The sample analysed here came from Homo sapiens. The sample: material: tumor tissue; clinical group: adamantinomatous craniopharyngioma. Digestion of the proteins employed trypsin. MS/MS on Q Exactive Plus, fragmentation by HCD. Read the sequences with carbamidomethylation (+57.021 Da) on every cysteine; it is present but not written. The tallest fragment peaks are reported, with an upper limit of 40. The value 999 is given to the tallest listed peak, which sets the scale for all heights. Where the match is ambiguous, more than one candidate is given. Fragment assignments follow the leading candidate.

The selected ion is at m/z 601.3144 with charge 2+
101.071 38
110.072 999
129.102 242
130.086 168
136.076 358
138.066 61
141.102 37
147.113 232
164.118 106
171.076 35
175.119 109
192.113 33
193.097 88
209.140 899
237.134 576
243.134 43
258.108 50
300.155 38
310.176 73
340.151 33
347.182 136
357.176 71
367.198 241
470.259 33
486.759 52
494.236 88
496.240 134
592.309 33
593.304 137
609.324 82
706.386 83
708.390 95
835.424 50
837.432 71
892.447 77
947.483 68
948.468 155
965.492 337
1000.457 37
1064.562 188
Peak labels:
y_1 +R 175.119
y_5 593.304
y_6 +L 706.386
y_7 +M 837.432
b_4 496.240
b_5 +L 609.324
b_3-H2O 347.182
prec-H2O 2+ 592.309
immonium H 110.072
Interpretation: LNHMLAM(ox)LSR [fairly confident, 90%]
Modifications: oxidation on M7; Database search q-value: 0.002; Protein's organism: Homo sapiens; Observed mass: 1200.614 Da; Order not fixed by the main ion series: L1-H3, A6-S9